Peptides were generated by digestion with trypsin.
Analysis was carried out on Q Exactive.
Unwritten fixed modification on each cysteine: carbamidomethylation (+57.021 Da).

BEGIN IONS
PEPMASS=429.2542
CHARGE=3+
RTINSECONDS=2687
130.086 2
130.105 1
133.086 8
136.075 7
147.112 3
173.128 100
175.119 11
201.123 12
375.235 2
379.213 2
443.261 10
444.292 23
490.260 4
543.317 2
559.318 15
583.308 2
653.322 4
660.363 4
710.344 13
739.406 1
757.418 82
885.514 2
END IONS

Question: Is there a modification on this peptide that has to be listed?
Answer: No modifications to list.

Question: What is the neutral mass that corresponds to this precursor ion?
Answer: The neutral mass is 1284.741 Da, from (m/z − 1.00728) × 3.

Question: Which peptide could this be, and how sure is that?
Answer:
1. TVSLKPTDGLVR - 99%

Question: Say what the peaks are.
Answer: a2+ (173.13), y1+ (175.12), b2+ (201.12), y7++ (379.21), y8++ (443.26), y4+ (444.29), y10++ (543.32), y5+ (559.32), int PTDGLV (583.31), y6+ (660.36), y7-H2O+ (739.41), y7+ (757.42), y8+ (885.51)

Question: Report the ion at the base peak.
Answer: The ion observed at m/z 173.128 is a2+. It represents the first 2 residues (TV), charge 1+, minus CO.